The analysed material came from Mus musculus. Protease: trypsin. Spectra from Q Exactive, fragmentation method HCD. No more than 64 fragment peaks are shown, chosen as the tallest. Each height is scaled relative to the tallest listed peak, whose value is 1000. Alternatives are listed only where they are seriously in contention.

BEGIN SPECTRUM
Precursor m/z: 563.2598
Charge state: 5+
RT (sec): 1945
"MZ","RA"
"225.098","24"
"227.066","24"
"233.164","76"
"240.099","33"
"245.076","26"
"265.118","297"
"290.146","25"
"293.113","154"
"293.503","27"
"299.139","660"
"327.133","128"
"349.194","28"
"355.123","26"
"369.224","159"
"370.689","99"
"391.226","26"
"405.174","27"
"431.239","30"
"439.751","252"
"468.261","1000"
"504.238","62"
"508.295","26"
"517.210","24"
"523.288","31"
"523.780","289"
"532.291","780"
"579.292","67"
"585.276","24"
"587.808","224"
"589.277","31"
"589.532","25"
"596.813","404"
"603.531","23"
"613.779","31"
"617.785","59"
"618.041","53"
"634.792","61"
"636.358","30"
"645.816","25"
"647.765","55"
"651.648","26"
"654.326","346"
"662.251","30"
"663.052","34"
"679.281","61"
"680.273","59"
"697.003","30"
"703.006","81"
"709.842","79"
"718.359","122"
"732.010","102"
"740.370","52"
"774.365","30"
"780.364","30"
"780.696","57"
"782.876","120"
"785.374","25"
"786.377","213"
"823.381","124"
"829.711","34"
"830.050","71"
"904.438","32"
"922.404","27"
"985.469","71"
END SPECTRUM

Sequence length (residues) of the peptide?
It has 21 residues.

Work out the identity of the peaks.
y3 +PPR 369.224 | y6(2+) +QQR 391.226 | y7(2+) +P 439.751 | y7(3+) 293.503 | y8(2+) +G 468.261 | y9(2+) +Q 532.291 | y10(2+) +E 596.813 | y11(2+) +D 654.326 | y12(2+) +Q 718.359 | y13(2+) +E 782.876 | y15(2+) +YK(gg) 985.469 | y16(3+) +H 703.006 | y17(3+) +S 732.010 | y18(3+) +Y 786.377 | b2 +YY 327.133 | y4-NH3 508.295 | y5-NH3 636.358 | y7-NH3(2+) 431.239 | y9-NH3(2+) 523.780 | y10-H2O(2+) 587.808 | y11-NH3(2+) 645.816 | y12-NH3(2+) 709.842 | y13-NH3(2+) 774.365 | a2 299.139 | internal SH 225.098 | internal DE-H2O 227.066 | internal DE 245.076 | internal YE-CO 265.118 | internal YE 293.113

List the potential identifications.
YYEYSHYK(gg)EQDEQGPQQRPPR
Match probability: 0.99